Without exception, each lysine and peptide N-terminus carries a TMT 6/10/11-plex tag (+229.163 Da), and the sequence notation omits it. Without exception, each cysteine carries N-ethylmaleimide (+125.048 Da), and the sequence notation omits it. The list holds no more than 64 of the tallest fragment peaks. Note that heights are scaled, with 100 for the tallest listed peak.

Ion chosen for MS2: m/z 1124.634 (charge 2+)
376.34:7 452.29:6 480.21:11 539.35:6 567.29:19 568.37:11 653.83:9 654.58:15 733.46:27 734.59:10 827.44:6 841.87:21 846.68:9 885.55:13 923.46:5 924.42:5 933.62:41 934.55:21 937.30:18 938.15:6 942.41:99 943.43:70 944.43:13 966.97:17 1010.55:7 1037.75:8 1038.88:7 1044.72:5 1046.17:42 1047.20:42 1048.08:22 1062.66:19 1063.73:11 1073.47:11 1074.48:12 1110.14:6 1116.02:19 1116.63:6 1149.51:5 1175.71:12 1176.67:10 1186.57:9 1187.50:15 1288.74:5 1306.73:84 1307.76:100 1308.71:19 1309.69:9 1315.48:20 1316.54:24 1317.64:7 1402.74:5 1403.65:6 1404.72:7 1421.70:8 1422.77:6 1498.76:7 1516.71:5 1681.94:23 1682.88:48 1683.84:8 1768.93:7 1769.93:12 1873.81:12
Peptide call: SYSPYDMLESIKK
Confidence: near certain, 99%
Calculated mass: 2247.2429 Da; Matched intensity: 53%; Protein match: Annexin A2 (Anxa2, P07356); Location: 234-246; Taxon: Mus musculus
Ions assigned: 376.34 (y1); 733.46 (y2); 846.68 (y3); 933.62 (y4); 1062.66 (y5); 1175.71 (y6); 1306.73 (y7); 653.83 (y7^2+); 1421.70 (y8); 1681.94 (y10); 1768.93 (y11); 966.97 (y12^2+); 480.21 (b2); 567.29 (b3); 827.44 (b5); 942.41 (b6); 1073.47 (b7); 1186.57 (b8); 1315.48 (b9); 1402.74 (b10); 1044.72 (y5-18); 1288.74 (y7-18); 1403.65 (y8-18); 1404.72 (y8-17); 924.42 (b6-18); 1498.76 (b11-17); 452.29 (a2); 539.35 (a3); 734.59 (y2 M+1); 934.55 (y4 M+1); 943.43 (b6 M+1); 1063.73 (y5 M+1); 1176.67 (y6 M+1); 1422.77 (y8 M+1)

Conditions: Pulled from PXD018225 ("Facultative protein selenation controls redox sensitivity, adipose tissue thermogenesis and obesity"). Organism: Mus musculus. Proteolysis: trypsin. The instrument in this experiment was LTQ Orbitrap Velos; ions were fragmented by CID. Fragment masses are of low resolution, good to about 0.5 m/z.